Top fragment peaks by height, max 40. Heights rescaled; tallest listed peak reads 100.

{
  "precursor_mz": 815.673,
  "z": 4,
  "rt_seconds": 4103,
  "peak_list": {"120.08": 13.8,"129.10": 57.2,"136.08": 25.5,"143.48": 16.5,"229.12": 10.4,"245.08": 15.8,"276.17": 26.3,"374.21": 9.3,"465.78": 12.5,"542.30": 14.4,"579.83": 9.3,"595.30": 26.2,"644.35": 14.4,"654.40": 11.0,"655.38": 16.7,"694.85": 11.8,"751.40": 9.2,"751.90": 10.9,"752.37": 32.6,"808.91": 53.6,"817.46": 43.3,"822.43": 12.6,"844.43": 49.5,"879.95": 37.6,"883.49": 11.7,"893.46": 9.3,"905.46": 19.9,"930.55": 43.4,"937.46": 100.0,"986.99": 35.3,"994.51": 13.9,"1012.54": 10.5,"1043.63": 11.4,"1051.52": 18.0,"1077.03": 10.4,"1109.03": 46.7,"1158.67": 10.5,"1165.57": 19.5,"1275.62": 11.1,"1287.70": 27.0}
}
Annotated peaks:
imm F 120.08
y1-H2O+ 129.10
imm Y 136.08
int. LD 229.12
int. DE 245.08
b2+ 276.17
int. PLY 374.21
b8++ 465.78
int. PAPLY 542.30
b10++ 579.83
y5+ 595.30
b11++ 644.35
b6+ 654.40
int. PAPLYI 655.38
y12++ 694.85
b13++ 751.40
b13++ 13C 751.90
y13++ 752.37
y14++ 808.91
b7+ 817.46
y7+ 822.43
y15++ 844.43
y16++ 879.95
y8+ 893.46
y17-CH4SO++ 905.46
b8+ 930.55
y17++ 937.46
y18++ 986.99
y9+ 994.51
b9+ 1043.63
y19++ 1051.52
y20-CH4SO++ 1077.03
y20++ 1109.03
b10+ 1158.67
y21++ 1165.57
y11+ 1275.62
b11+ 1287.70
Sequence: FKPAPLYILDEVDAALDLSH[Carbamidomethyl]TANIGMM[Oxidation]IK, 40%; or FKPAPLYILDEVDAALDLSH[Carbamidomethyl]TANIGM[Oxidation]MIK, 35%

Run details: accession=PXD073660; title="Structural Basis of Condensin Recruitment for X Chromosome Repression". Sample organism: Caenorhabditis elegans. The sample: treatment: BS3 cross-linking; dose: 0.5 mM BS3; extract: in-gel trypsin digest of cross-linked bands. enzyme=trypsin. Acquired on Orbitrap Ascend.